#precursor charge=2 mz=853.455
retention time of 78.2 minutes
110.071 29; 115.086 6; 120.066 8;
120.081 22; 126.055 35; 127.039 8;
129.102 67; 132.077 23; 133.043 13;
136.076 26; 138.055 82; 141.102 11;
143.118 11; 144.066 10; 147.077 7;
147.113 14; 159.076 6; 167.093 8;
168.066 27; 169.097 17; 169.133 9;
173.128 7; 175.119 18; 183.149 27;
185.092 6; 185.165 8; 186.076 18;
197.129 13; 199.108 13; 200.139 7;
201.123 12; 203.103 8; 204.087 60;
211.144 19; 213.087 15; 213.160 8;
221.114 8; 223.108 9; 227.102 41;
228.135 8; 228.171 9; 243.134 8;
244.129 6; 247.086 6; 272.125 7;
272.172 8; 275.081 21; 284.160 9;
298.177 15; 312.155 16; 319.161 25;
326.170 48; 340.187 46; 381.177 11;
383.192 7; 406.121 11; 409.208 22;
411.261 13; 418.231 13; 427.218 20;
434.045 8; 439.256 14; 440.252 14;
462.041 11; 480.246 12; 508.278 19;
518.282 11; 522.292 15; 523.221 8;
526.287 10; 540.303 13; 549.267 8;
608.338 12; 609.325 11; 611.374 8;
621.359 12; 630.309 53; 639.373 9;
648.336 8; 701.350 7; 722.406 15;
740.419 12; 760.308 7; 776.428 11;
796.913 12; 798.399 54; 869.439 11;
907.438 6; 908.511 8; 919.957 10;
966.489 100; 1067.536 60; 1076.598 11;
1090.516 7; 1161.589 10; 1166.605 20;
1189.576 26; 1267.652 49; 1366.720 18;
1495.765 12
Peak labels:
  319.161 y3 +KGD
  418.231 y4 +V
  630.309 y6 +PD
  701.350 y7 +A
  798.399 y8 +P
  869.439 y9 +A
  966.489 y10 +P
  1067.536 y11 +T
  1166.605 y12 +V
  1267.652 y13 +T
  1366.720 y14 +V
  1495.765 y15 +E
  796.913 y16(2+) +P
  211.144 b2 +LP
  340.187 b3 +E
  439.256 b4 +V
  540.303 b5 +T
  639.373 b6 +V
  740.419 b7 +T
  908.511 b9 +PA
  1076.598 b11 +PA
  522.292 b5-H2O
  621.359 b6-H2O
  722.406 b7-H2O
  183.149 a2
  411.261 a4
  611.374 a6
  298.177 internal VTP
  312.155 internal PDV
  326.170 internal PEV
  381.177 internal PAPD
  383.192 internal APDV
  427.218 internal PEVT
  440.252 internal PDVK
  480.246 internal PAPDV
  526.287 internal PEVTV
  549.267 internal PAPAPD
  608.338 internal PAPDVK
Candidate peptides: {"LPEVTVTPAPAPDVKGD": 0.99}
PTMs: none
Theoretical neutral mass: 1704.8934 Da
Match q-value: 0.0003
Protein's organism: Bos taurus
Specificity: one end was not made by the enzyme

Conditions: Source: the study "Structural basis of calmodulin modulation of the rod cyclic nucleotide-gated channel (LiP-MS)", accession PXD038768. Biological source: Bos taurus. Rod outer segments in LiP buffer, calmodulin titration, 5 min proteinase K or water, boiled, deoxycholate, TCEP/iodoacetamide, trypsin/Lys-C, C18 cleanup; Easy-nLC 1200 C18 120 min gradient, Orbitrap Exploris 480, 41-window DIA; pooled DDA for library. Peptides were generated by digestion with trypsin. The peptide ions were fragmented by HCD; the mass spectrometer was Orbitrap Exploris 480.